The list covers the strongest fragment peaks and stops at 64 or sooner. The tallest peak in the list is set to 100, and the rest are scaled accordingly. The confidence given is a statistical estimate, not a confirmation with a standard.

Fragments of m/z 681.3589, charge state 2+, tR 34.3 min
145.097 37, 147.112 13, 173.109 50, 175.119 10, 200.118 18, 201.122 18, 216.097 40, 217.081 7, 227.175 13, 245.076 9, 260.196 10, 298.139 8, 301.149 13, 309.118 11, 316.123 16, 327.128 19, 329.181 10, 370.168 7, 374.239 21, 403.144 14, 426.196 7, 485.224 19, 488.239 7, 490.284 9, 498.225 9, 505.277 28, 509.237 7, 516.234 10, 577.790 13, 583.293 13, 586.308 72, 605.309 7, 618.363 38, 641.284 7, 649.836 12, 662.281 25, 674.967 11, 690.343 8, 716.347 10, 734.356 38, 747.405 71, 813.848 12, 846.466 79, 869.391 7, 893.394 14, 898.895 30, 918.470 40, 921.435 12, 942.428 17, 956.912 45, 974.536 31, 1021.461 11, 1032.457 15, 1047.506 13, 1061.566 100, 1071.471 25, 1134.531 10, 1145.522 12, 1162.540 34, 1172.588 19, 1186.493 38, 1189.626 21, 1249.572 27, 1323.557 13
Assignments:
147.112,y1+ +K
260.196,y2+ +L
374.239,y3+ +N
505.277,y4+ +M
618.363,y5+ +L
747.405,y6+ +E
846.466,y7+ +V
974.536,y8+ +Q
1061.566,y9+ +S
1189.626,y10+ +Q
301.149,b3+ +TAQ
516.234,b5+ +SQ
1172.588,y10-NH3+
586.308,y10-H2O++
370.168,b4-H2O+
498.225,b5-H2O+
145.097,a2+
216.097,int(QS)
Match: TAQSQVELMNLK
Estimated confidence: very strong, 99%
Modified residues: none | Elemental formula: C57H100N16O20S | Calculated monoisotopic mass: 1360.7021 Da | Share of listed intensity explained: 45% | Bonds covered: 10 of 11 | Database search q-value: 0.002 | Cleavage: one end was not made by the enzyme | Order taken from the database: T1-A2

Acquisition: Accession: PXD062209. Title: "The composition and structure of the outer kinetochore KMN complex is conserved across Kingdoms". Derived from Arabidopsis thaliana. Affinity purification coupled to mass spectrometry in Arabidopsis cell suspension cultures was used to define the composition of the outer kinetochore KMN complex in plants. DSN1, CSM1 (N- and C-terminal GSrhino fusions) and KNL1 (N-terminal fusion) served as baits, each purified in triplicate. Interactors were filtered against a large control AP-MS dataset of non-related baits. Recorded for this sample: material: cell suspension culture; extract: GSrhino affinity purification, on-bead digest. Proteolysis: trypsin. Spectra from Q Exactive.